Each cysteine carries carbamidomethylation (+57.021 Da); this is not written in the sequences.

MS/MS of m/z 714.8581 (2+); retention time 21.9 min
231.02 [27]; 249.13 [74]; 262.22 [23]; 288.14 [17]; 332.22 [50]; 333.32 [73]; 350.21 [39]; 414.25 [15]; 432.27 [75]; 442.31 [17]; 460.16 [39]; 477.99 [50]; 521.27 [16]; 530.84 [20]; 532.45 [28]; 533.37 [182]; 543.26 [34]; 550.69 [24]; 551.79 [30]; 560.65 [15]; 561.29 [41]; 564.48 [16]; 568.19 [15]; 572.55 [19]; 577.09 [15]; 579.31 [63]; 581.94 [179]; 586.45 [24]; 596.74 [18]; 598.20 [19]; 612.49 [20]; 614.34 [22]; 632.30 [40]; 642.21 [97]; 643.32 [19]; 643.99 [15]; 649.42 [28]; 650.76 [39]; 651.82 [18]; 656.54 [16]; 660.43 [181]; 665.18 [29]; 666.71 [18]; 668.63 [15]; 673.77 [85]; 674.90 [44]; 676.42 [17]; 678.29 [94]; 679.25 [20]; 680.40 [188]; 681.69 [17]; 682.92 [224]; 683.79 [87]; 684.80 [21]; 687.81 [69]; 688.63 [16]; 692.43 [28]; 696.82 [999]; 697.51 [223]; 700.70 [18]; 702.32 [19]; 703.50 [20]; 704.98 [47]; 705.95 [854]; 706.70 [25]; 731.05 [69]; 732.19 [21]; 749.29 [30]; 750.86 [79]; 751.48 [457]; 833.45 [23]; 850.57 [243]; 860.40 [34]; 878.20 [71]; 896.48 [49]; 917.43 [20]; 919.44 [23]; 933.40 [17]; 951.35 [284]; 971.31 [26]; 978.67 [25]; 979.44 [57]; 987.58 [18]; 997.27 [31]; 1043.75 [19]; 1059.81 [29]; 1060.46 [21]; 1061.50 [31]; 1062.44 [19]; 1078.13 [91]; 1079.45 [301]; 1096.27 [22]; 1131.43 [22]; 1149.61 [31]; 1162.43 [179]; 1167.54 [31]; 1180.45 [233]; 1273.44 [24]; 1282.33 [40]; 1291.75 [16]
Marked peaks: [(262.22, "y_2+ +DK"), (333.32, "y_3+ +A"), (432.27, "y_4+ +V"), (533.37, "y_5+ +T"), (680.40, "y_6+ +F"), (751.48, "y_7+ +A"), (850.57, "y_8+ +V"), (951.35, "y_9+ +T"), (1079.45, "y_10+ +Q"), (1180.45, "y_11+ +T"), (249.13, "b_2+ +M[Oxidation]T"), (350.21, "b_3+ +T"), (579.31, "b_5+ +QT"), (678.29, "b_6+ +V"), (749.29, "b_7+ +A"), (896.48, "b_8+ +F"), (1167.54, "b_11+ +TVA"), (833.45, "y_8-NH3+"), (1061.50, "y_10-H2O+"), (581.94, "y_11-H2O++"), (231.02, "b_2-H2O+"), (332.22, "b_3-H2O+"), (460.16, "b_4-H2O+"), (561.29, "b_5-H2O+"), (660.43, "b_6-H2O+"), (979.44, "b_9-H2O+"), (1149.61, "b_11-H2O+"), (705.95, "prec-H2O++"), (679.25, "b_6+ isotope"), (1062.44, "y_10-H2O+ isotope")]
Candidate: M[Oxidation]TTQTVAFTVADK, 0.99
Mods: oxidation on M1; Calculated mass: 1427.6966 Da; Precursor neutral mass: 1427.702 Da

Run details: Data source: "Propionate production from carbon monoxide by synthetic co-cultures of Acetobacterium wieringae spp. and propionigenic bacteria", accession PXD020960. The study's record names Acetobacterium wieringae and Anaerotignum neopropionicum DSM 3847. Sample conditions: strain: Acetobacterium wieringae strain JM + Anaerotignum neopropionicum DSM 3847; material: cell pellet; treatment: carbon monoxide with 20 mM acetate; medium: basal medium with 1 mM formate, 0.1 g/L yeast extract, 20 mM acetate, CO/N2/CO2 (50:30:20) headspace; time: day 4; extract: SDS lysate, in-gel trypsin digest; fraction: gel slice 1. Digestion: trypsin. The spectra come from LTQ Orbitrap, and fragmentation was by CID. Low-resolution MS/MS; allow 0.5 m/z on fragment masses.